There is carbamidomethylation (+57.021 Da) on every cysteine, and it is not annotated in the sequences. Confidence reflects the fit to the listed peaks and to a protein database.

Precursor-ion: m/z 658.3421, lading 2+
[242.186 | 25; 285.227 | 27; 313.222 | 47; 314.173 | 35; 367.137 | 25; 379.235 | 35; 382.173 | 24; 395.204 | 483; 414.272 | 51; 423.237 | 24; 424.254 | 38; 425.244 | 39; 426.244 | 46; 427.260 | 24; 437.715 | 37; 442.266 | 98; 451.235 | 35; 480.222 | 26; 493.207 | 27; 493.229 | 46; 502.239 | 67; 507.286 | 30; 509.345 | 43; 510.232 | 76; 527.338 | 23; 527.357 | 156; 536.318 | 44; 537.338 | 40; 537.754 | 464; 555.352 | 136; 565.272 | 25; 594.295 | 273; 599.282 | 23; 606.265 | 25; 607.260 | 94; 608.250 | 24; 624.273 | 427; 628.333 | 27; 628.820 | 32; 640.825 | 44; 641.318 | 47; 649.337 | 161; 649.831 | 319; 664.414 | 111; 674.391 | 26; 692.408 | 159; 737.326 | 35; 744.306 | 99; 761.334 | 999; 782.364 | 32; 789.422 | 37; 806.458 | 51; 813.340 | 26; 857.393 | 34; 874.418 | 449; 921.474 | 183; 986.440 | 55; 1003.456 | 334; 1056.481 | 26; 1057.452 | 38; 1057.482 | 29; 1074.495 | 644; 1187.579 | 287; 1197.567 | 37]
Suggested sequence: KLAELHS(fo)NGYR (low, 60%); KLAELHNS(fo)GYR (very low, 30%)
Precursor neutral mass: 1314.670 Da
Marked peaks under the best match: {"b2": 242.19, "a3": 285.23, "b3": 313.22, "internal LAE": 314.17, "internal HS(fo)N": 367.14, "y3": 395.20, "a4": 414.27, "b4-H2O": 424.25, "b4-NH3": 425.24, "y7^2": 437.72, "b4": 442.27, "internal LHS(fo)N": 480.22, "y8-H2O^2": 493.23, "y8^2": 502.24, "a5": 527.36, "b5-H2O": 537.34, "y9^2": 537.75, "b5": 555.35, "y10^2": 594.30, "y5-H2O": 606.27, "y5": 624.27, "precursor-H2O^2": 649.34, "precursor-NH3^2": 649.83, "a6": 664.41, "b6-H2O": 674.39, "b6": 692.41, "y6-NH3": 744.31, "y6": 761.33, "b7-H2O": 789.42, "y7-NH3": 857.39, "y7": 874.42, "b8": 921.47, "y8-NH3": 986.44, "y8": 1003.46, "y9-H2O": 1056.48, "y9-NH3": 1057.48, "y9": 1074.50, "y10": 1187.58}

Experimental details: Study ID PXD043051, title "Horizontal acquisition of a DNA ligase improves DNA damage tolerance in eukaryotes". The sample was obtained from Adineta vaga. The sample: material: whole animal soluble protein extract. Proteins were subjected to digestion with trypsin. Data were collected on timsTOF Pro.